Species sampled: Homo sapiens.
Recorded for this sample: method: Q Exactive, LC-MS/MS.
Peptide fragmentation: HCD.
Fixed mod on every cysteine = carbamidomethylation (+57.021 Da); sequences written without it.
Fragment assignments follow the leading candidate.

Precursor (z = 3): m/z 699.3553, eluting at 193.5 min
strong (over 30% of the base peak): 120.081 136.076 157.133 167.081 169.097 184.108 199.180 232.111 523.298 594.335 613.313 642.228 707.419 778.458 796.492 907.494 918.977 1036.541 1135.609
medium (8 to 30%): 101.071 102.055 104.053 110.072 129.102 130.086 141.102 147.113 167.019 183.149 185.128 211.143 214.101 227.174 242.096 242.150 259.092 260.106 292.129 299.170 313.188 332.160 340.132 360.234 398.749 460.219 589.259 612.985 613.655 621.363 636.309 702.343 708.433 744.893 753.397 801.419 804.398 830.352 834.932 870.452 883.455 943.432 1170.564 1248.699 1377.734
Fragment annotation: a1 101.071, immonium E 102.055, immonium M 104.053, y1-18 129.102, y1-17 130.086, immonium Y 136.076, internal PA-28 141.102, y1 147.113, internal AI-28 157.133, internal PA 169.097, internal AI 185.128, a2 232.111, b2-18 242.096, internal EE 259.092, b2 260.106, internal YQ 292.129, internal PAY 332.160, b3-17 340.132, y3 360.234, internal PAYQ 460.219, y4 523.298, internal PAYQE 589.259, y5 594.335, y16^3+ 612.985, internal PAYQEL 702.343, y6 707.419, y13-17^2+ 744.893, y13^2+ 753.397, y7 778.458, b7-18 830.352, y14^2+ 834.932, y15^2+ 870.452, y8 907.494, y16^2+ 918.977, b8-18 943.432, y9 1036.541, y10 1135.609, y11 1248.699, y12 1377.734
Suggested sequence: QMPAYQELVEEAIAYGRK (confidence 0.99)
Mods: none
Chemical formula: C93H146N24O29S
Bond coverage: 15 of 17
Residues whose order the peaks leave open: Q1-M2, G16-R17